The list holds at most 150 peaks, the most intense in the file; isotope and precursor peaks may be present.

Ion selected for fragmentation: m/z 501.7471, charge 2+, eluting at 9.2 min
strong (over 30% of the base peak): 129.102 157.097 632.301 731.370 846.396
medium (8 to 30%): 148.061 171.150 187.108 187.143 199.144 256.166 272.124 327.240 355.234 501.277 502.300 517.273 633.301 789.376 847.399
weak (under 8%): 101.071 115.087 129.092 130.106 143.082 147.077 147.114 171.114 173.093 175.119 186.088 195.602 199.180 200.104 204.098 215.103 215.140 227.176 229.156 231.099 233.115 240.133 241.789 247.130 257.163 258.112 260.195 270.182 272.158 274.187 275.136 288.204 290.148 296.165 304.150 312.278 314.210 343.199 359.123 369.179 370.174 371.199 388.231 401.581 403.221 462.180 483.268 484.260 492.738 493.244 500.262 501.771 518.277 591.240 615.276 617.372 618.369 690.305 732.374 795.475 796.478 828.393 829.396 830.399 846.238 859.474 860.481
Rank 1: GVDVDENVR, near certain, 99%
PTMs: none
Formula: C40H67N13O17
Calculated monoisotopic mass: 1001.4778 Da
Mass error: +1.9 ppm
Neutral mass: 1001.480 Da
Order not shown by the fragments: G1-V2
Marked peaks: 129.102 (a2), 130.106 (a2 isotope), 157.097 (b2), 175.119 (y1), 187.108 (internal VD-CO), 215.103 (internal VD), 257.163 (y2-NH3), 272.124 (b3), 274.187 (y2), 359.123 (internal DEN), 388.231 (y3), 492.738 (p-H2O++), 493.244 (p-H2O++ isotope), 517.273 (y4), 518.277 (y4 isotope), 615.276 (y5-NH3), 632.301 (y5), 633.301 (y5 isotope), 731.370 (y6), 732.374 (y6 isotope), 828.393 (y7-H2O), 846.396 (y7), 847.399 (y7 isotope)

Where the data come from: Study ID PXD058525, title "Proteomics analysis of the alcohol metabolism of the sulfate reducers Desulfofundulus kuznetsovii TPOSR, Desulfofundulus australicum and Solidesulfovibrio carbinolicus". Sample conditions: organism: Desulfofundulus kuznetsovii; strain: TPOSR; material: cells; genotype: wild type; treatment: electron donor: butanol; dose: 5 mM; medium: sulfate basal medium with cobalt and vitamin B12; time: mid-exponential phase; setting: 55 °C. Proteolysis was carried out with trypsin. Instrument used: Orbitrap Exploris 480. Fragmentation used: HCD.